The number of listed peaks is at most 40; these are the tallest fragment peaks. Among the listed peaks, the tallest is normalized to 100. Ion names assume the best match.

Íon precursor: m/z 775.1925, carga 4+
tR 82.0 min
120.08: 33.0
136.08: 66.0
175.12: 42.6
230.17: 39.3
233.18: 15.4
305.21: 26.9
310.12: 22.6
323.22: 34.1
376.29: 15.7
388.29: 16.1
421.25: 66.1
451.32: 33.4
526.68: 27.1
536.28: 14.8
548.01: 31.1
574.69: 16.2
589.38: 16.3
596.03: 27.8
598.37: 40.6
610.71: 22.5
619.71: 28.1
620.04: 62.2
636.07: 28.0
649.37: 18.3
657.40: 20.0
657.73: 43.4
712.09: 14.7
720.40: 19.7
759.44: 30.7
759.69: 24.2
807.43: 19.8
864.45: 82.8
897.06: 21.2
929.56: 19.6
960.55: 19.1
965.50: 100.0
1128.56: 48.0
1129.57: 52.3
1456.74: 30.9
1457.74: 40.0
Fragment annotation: Imm-F 120.08, Imm-Y 136.08, y1 175.12, whole tag 305.21, y3 421.25, y4 536.28, b6+++ 548.01, b8+++ 596.03, b9+++ 619.71, b9+++ isotope 620.04, y5 649.37, b10+++ 657.40, b10+++ isotope 657.73, y6 720.40, y7 807.43, y8 864.45, y9 965.50, y10 1128.56, y10 isotope 1129.57, y14 1456.74, y14 isotope 1457.74
Assignment: (tmtpro)-K(tmtpro)M(ox)K(tmtpro)PLDGSALYTGSALDFVR
Match probability: 0.99
Molecular formula: C121[13C]21H232N28[15N]6O39S
Monoisotopic mass: 3096.7463 Da
Matched intensity: 66%
Cleavages seen: 12 of 19
Protein: Collagen alpha-3(VI) chain (COL6A3, P12111)
Protein's organism: Homo sapiens
Observed mass: 3096.741 Da

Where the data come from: Source organism: Homo sapiens. The digesting enzyme was trypsin. Setup: Orbitrap Exploris 480, HCD.